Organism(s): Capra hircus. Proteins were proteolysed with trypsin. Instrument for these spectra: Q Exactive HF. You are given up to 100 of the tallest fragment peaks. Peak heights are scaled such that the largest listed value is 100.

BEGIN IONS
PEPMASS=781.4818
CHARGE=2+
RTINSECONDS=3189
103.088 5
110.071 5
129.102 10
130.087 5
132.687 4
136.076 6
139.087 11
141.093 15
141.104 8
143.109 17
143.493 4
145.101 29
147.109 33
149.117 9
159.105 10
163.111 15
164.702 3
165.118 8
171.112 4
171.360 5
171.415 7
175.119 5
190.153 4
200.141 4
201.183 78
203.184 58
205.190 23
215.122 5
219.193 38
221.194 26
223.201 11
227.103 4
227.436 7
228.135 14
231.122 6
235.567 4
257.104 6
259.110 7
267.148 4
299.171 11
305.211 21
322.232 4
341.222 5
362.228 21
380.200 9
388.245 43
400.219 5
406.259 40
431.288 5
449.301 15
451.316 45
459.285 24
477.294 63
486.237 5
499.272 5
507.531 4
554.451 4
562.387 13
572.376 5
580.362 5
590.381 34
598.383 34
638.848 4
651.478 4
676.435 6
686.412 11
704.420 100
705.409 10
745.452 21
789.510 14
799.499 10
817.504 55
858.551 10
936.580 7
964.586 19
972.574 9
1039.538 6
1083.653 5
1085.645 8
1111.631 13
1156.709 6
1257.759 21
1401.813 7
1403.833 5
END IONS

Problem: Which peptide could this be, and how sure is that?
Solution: (+304.21)-TALNLFFK(+304.21), 99%

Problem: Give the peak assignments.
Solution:
  704.420 b4
  477.294 b2
  817.504 b5
  451.316 y1
  406.259 b1
  590.381 b3
  598.383 y2
  459.285 b2-H2O
  305.211 tag ion
  745.452 y3
  449.301 a2
  228.135 int LN
  789.510 a5
  562.387 a3
  1111.631 b7
  686.412 b4-H2O
  299.171 int ALN
  799.499 b5-H2O
  972.574 y5
  1156.709 y7

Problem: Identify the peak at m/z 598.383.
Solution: m/z 598.383 represents y2, namely the last 2 residues (FK), charge 1+.